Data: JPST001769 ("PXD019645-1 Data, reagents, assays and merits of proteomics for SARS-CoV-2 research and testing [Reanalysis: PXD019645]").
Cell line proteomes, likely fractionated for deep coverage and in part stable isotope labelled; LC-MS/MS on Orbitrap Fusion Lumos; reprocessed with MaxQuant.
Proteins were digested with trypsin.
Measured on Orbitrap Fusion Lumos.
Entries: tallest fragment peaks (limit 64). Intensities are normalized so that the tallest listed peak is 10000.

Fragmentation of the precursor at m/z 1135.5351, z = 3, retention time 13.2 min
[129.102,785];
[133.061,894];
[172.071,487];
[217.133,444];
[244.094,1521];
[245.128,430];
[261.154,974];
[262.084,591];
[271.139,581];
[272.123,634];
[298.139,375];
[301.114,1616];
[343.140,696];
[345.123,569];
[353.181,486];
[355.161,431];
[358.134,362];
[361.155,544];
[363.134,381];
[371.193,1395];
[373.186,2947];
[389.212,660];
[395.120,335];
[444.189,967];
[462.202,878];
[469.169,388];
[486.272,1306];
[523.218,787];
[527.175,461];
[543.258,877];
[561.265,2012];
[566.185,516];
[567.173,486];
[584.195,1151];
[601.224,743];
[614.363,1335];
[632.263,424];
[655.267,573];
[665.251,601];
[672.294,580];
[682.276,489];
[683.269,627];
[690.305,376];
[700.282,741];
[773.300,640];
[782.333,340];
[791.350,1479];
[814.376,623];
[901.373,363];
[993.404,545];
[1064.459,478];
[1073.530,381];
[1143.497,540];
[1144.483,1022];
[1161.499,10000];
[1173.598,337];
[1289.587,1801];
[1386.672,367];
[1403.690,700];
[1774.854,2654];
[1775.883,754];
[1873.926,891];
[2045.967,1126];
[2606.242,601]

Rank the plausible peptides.
DQGENGVVTC[Carbamidomethyl]TVVGDVPFQLKPASDTEGDQNK
Reliability: secure, 99%
Other possibilities: none

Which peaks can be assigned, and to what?
- 261.154: y2+
- 389.212: y3+
- 561.265: y5+
- 690.305: y6+
- 791.350: y7+
- 993.404: y9+
- 1064.459: y10+
- 1289.587: y12+
- 1774.854: y16+
- 1873.926: y17+
- 2045.967: y19+
- 2606.242: y24+
- 244.094: b2+
- 301.114: b3+
- 601.224: b6+
- 700.282: b7+
- 1161.499: b11+
- 129.102: y1-H2O+
- 543.258: y5-H2O+
- 672.294: y6-H2O+
- 1143.497: y11-H2O+
- 1144.483: y11-NH3+
- 527.175: b5-NH3+
- 584.195: b6-NH3+
- 682.276: b7-H2O+
- 683.269: b7-NH3+
- 782.333: b8-NH3+
- 172.071: internal-NG
- 217.133: internal-PF-CO
- 245.128: internal-PF
- 262.084: internal-TC[Carbamidomethyl]
- 271.139: internal-NGV
- 272.123: internal-VGD
- 343.140: internal-VTC[Carbamidomethyl]-H2O
- 345.123: internal-TC[Carbamidomethyl]T-H2O
- 358.134: internal-DQN
- 361.155: internal-VTC[Carbamidomethyl]
- 363.134: internal-TC[Carbamidomethyl]T
- 371.193: internal-VVGD
- 373.186: internal-PFQ
- 462.202: internal-VTC[Carbamidomethyl]T
- 486.272: internal-PFQL
- 614.363: internal-PFQLK

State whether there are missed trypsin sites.
No site was missed.

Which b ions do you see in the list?
b2, b3, b6, b7 and b11.

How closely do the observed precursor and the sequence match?
The mass error is -0.1 ppm, as the calculated m/z is 1135.5352.

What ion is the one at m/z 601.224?
The peak at m/z 601.224 is assigned to b6+, which represents the first 6 residues (DQGENG), charge 1+.